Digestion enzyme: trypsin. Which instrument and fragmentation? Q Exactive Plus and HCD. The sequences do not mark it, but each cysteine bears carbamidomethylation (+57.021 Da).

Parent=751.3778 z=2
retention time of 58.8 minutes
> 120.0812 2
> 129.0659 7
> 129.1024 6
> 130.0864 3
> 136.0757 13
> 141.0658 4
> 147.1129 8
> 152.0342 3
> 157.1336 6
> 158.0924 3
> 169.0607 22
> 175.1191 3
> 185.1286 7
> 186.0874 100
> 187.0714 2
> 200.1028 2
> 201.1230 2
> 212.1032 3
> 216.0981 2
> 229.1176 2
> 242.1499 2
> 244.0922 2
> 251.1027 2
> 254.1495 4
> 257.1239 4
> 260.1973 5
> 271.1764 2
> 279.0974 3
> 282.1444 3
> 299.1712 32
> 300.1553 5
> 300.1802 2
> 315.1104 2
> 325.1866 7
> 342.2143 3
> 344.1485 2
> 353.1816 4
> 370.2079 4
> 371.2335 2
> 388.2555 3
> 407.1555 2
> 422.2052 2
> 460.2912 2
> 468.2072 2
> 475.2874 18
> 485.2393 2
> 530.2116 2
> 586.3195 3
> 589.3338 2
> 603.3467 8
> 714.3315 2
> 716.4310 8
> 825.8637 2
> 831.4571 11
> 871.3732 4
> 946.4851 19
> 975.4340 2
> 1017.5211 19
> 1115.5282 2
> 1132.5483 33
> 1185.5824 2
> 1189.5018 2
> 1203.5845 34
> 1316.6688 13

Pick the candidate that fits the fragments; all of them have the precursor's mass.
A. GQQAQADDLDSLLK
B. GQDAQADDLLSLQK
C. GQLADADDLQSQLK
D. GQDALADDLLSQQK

C: GQLADADDLQSQLK. How many b and y ions does each candidate match? 4 for A, 5 for B, 16 for C and 9 for D.

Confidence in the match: confident, 99%
Marked peaks: y1-18 (129.1024) | y1-17 (130.0864) | y1 (147.1129) | internal LA-28 (157.1336) | a2 (158.0924) | b2-17 (169.0607) | internal LA (185.1286) | b2 (186.0874) | internal AD (187.0714) | internal DL-28 (201.1230) | internal QS (216.0981) | internal DL (229.1176) | internal QL (242.1499) | y2 (260.1973) | a3 (271.1764) | b3-17 (282.1444) | b3 (299.1712) | internal LAD (300.1553) | a4 (342.2143) | b4-17 (353.1816) | b4 (370.2079) | y3 (388.2555) | b5-17 (468.2072) | y4 (475.2874) | b5 (485.2393) | y5-17 (586.3195) | y5 (603.3467) | y6 (716.4310) | y7 (831.4571) | y8 (946.4851) | y9 (1017.5211) | y10-17 (1115.5282) | y10 (1132.5483) | y11-18 (1185.5824) | y11 (1203.5845) | y12 (1316.6688)